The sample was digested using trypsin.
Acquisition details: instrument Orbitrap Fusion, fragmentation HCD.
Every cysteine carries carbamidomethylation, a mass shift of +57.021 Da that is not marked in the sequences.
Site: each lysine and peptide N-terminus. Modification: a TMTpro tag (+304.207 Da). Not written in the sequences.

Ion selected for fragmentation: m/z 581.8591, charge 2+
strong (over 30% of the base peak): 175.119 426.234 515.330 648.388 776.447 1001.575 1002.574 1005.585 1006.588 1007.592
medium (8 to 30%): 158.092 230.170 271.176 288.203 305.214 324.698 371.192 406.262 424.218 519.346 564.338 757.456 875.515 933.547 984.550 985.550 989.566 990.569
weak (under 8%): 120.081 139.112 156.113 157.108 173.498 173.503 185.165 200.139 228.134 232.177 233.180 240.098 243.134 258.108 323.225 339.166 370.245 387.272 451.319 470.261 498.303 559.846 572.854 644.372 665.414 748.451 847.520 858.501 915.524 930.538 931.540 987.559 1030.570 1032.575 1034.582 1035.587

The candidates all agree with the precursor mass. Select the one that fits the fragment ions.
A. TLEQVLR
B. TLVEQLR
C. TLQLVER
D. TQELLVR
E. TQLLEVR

A
Compare the matched b and y ions: 11 for A, 7 for B, 5 for C, 5 for D and 3 for E.

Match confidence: very strong, 99%
Fragment annotation:
m/z 157.108: y1-H2O
m/z 158.092: y1-NH3
m/z 175.119: y1
m/z 271.176: y2-NH3
m/z 288.203: y2
m/z 305.214: cleaved tag
m/z 370.245: y3-NH3
m/z 371.192: internal-LEQ
m/z 387.272: y3
m/z 406.262: b1
m/z 470.261: internal-LEQV
m/z 498.303: y4-NH3
m/z 515.330: y4
m/z 519.346: b2
m/z 572.854: precursor-H2O++
m/z 644.372: y5
m/z 648.388: b3
m/z 748.451: a4
m/z 757.456: y6
m/z 776.447: b4
m/z 847.520: a5
m/z 875.515: b5